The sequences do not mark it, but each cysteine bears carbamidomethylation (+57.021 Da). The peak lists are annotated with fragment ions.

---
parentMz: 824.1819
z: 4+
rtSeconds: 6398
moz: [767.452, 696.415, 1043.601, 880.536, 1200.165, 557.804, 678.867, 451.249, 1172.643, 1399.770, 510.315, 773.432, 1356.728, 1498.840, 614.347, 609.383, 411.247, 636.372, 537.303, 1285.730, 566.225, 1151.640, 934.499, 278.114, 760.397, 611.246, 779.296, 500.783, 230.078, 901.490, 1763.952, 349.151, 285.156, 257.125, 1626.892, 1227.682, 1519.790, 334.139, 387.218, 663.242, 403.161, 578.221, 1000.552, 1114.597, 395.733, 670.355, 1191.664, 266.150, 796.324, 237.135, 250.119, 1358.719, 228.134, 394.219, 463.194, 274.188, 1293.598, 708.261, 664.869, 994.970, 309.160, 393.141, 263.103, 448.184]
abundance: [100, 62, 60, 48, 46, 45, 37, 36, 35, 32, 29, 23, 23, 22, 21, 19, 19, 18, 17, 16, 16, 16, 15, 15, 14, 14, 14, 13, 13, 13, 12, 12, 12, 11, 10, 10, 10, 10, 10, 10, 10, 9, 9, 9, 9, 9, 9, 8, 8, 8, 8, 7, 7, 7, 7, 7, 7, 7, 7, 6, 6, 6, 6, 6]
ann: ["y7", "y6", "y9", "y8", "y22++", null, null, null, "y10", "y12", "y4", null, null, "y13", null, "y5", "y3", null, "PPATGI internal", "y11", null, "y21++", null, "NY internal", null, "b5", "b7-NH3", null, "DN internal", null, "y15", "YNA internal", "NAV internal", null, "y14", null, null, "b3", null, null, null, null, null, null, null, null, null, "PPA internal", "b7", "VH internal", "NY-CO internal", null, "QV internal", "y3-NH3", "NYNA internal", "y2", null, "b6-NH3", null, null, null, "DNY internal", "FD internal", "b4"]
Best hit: AFDNYNAVPPATGIVHQVNLEYLASVVHVR (0.99)
Modified residues: none
Monoisotopic mass: 3292.6993 Da
Error: -0.2 ppm
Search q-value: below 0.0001
From protein: Aconitate hydratase A (acnA, P63433)
Location: 166-195
Observed mass: 3292.698 Da
Residues the ladder does not order: A1-D3, N6-A7, P10-V15, V29-R30

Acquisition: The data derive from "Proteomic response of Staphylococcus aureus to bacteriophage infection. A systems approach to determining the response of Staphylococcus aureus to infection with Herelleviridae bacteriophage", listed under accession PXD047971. Sample species: Staphylococcus aureus. Sample conditions: strain: SA191REV (sequence type 239); material: cells; medium: LB. Enzymatic digestion was performed using trypsin. Spectra were acquired on Q Exactive HF.